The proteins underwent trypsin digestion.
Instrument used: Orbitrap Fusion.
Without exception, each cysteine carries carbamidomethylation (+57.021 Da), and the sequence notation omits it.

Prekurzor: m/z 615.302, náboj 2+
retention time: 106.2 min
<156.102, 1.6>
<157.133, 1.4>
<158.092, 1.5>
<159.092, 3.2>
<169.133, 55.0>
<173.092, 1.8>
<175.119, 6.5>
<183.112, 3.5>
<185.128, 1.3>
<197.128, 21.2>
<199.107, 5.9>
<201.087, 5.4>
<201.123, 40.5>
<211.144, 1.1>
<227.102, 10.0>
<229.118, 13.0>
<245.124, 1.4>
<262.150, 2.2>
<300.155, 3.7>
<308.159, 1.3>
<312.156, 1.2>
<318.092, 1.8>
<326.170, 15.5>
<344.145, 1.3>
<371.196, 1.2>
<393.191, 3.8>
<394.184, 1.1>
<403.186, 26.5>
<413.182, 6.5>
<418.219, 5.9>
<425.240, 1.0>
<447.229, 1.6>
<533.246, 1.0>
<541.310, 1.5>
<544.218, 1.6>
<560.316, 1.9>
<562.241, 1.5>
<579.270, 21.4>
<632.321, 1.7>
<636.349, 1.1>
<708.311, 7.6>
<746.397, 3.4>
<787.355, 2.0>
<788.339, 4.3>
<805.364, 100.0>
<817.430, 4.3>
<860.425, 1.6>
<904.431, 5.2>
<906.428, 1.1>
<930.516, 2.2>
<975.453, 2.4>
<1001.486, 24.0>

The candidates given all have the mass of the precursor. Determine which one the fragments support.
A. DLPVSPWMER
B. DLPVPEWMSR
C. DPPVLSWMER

B; DLPVPEWMSR.

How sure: 0.99
Annotation: 158.092 y1-NH3 | 159.092 imm(W) | 169.133 int(PV-CO) | 175.119 y1 | 197.128 int(PV) | 199.107 int(PE-CO) | 201.123 a2 | 211.144 int(LP) | 227.102 int(PE) | 229.118 b2 | 245.124 y2-NH3 | 262.150 y2 | 308.159 b3-H2O | 326.170 b3 | 393.191 y3 | 394.184 y6-H2O 2+ | 403.186 y6 2+ | 413.182 int(PEW) | 425.240 b4 | 544.218 int(PEWM) | 562.241 y4-NH3 | 579.270 y4 | 708.311 y5 | 787.355 y6-H2O | 788.339 y6-NH3 | 805.364 y6 | 904.431 y7 | 1001.486 y8